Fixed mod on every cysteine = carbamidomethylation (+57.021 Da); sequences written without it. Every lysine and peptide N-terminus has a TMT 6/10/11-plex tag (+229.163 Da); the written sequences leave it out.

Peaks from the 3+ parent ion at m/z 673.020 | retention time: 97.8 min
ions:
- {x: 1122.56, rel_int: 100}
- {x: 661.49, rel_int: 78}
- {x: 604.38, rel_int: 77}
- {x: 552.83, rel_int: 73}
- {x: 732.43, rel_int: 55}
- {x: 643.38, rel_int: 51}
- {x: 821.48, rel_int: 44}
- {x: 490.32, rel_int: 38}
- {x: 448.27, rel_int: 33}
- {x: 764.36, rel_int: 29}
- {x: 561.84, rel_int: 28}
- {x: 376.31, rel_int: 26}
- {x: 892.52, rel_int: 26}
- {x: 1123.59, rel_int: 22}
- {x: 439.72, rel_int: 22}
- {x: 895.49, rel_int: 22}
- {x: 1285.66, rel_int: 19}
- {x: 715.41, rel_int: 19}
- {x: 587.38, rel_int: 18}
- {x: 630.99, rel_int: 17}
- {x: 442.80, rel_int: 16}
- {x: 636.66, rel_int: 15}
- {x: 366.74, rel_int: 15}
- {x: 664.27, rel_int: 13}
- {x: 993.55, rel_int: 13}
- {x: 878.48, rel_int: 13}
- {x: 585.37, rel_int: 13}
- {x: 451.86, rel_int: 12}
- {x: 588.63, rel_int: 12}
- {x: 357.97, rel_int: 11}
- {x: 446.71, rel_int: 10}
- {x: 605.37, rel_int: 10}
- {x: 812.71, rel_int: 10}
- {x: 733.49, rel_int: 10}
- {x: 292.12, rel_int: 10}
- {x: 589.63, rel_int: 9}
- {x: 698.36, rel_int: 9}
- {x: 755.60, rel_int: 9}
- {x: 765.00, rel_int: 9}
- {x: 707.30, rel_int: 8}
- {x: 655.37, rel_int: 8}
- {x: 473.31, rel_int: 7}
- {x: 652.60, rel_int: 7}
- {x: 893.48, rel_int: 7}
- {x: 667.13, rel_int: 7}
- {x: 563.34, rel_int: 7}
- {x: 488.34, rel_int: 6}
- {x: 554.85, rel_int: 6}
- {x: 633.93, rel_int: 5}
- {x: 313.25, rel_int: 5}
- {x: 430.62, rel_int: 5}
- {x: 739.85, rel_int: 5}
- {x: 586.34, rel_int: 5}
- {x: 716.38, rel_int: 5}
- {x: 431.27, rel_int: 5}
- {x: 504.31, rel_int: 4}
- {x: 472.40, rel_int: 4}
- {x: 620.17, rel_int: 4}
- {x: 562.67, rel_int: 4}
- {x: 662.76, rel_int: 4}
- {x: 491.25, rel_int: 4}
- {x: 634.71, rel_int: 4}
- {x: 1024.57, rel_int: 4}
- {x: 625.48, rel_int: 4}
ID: IELFCTEYQNNK (confidence 0.99)
Formula: C84[13C]8H143N19[15N]2O27S
Intensity explained: 72%
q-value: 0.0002
From protein: COMM domain-containing protein 3 (COMMD3, Q9UBI1)
Residues: 97-108
Organism: Homo sapiens
Measured neutral mass: 2016.038 Da
Order not fixed by the main ion series: I1-L3, F4-C5, Y8-Q9
Ion assignments: [(366.74, "y4^2 or b4^2"), (376.31, "y1"), (446.71, "b5^2"), (448.27, "y5^2"), (473.31, "y2-NH3"), (488.34, "b6-H2O^2"), (490.32, "y2"), (491.25, "y2 isotope"), (552.83, "b7-H2O^2"), (561.84, "b7^2"), (563.34, "y7^2"), (585.37, "b3"), (587.38, "y3-NH3"), (604.38, "y3"), (605.37, "y3 isotope"), (643.38, "y8^2 or b8^2"), (667.13, "prec-H2O^3"), (698.36, "b9-H2O^2"), (707.30, "b9^2"), (715.41, "y4-NH3 or b4-NH3"), (732.43, "y4 or b4"), (755.60, "b10-H2O^2"), (764.36, "b10^2 or y10-H2O^2"), (821.48, "b11^2"), (878.48, "y5-NH3"), (892.52, "b5"), (893.48, "b5 isotope"), (895.49, "y5"), (993.55, "b6"), (1024.57, "y6"), (1122.56, "b7"), (1123.59, "b7 isotope"), (1285.66, "y8 or b8")]

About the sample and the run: Organism of origin: Homo sapiens. Recorded for this sample: fraction: 17. Protease: trypsin. MS instrument: Orbitrap Fusion Lumos | fragmentation: CID. Low-resolution MS/MS; allow 0.5 m/z on fragment masses.